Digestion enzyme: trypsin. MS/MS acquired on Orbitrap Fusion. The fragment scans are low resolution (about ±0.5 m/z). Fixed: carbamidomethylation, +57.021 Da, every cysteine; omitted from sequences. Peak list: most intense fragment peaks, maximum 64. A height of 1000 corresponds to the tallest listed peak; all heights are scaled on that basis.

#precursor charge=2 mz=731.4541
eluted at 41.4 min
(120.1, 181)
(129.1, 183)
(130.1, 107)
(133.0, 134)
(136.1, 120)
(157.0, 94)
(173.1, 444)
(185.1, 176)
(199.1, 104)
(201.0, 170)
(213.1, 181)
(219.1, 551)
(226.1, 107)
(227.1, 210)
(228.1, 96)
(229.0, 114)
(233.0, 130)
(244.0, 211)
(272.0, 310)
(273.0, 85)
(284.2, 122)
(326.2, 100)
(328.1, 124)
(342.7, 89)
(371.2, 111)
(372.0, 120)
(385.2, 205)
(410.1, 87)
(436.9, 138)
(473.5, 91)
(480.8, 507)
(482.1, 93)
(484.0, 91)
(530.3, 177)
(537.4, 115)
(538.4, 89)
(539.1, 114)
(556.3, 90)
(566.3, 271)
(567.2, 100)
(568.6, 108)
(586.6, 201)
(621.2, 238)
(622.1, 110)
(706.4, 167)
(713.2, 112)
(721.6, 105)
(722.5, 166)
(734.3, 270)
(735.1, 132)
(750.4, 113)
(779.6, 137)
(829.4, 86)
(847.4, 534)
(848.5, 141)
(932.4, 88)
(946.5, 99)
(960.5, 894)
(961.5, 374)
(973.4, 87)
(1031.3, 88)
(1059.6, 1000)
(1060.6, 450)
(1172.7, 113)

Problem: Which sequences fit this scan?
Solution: VAELAHLLIVIATV 0.98

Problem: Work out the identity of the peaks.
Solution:
219.1	y2
484.0	b5
621.2	b6
734.3	b7
847.4	b8
960.5	b9
1059.6	b10
1172.7	b11
201.0	y2-H2O
829.4	b8-H2O
272.0	a3
706.4	a7
385.2	a4 or y4-H2O
480.8	b9++ or y9-H2O++
722.5	prec-H2O++
622.1	b6 13C
735.1	b7 13C
848.5	b8 13C
961.5	b9 13C
1060.6	b10 13C

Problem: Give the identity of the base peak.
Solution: That's b10 at m/z 1059.6, in other words the first 10 residues (VAELAHLLIV), charge 1+.

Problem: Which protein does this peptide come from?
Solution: Protein split ends (spen, Q8SX83, Drosophila melanogaster), residues 5547 to 5560; the same sequence is also encoded elsewhere (other genes: 1).